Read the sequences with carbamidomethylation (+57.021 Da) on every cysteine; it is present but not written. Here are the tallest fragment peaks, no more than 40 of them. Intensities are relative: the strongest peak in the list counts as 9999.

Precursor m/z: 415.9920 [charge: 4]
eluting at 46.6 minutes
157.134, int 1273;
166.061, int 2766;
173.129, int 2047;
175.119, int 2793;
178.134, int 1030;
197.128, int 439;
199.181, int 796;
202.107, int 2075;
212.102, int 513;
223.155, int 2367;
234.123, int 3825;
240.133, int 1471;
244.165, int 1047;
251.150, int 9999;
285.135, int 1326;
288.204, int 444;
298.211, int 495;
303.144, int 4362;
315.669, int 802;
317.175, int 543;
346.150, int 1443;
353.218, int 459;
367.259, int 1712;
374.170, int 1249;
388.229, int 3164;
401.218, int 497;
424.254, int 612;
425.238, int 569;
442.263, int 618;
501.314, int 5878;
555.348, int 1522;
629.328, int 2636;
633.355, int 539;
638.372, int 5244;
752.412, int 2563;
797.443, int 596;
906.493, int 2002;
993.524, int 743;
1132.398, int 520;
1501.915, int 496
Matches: {"ALKELLSGPNHINVR": 0.99}
Mods: none; Monoisotopic mass: 1659.9420 Da; Explained intensity: 37%; Bond coverage: 10 of 14; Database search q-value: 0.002; Neutral mass: 1659.939 Da; Peptide ends: one end was not made by the enzyme; Order not fixed by the main ion series: A1-E4, N13-V14
Fragment matches: {"175.119": "y1", "388.229": "y3", "501.314": "y4", "638.372": "y5", "752.412": "y6", "425.238": "y7^2", "906.493": "y8", "993.524": "y9", "442.263": "b4", "555.348": "b5", "424.254": "b4-H2O", "157.134": "a2"}

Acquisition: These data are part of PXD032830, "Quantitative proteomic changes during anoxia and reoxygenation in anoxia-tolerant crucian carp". Sample conditions: organism: Carassius carassius. Protein cleavage by trypsin. The instrument was Q Exactive.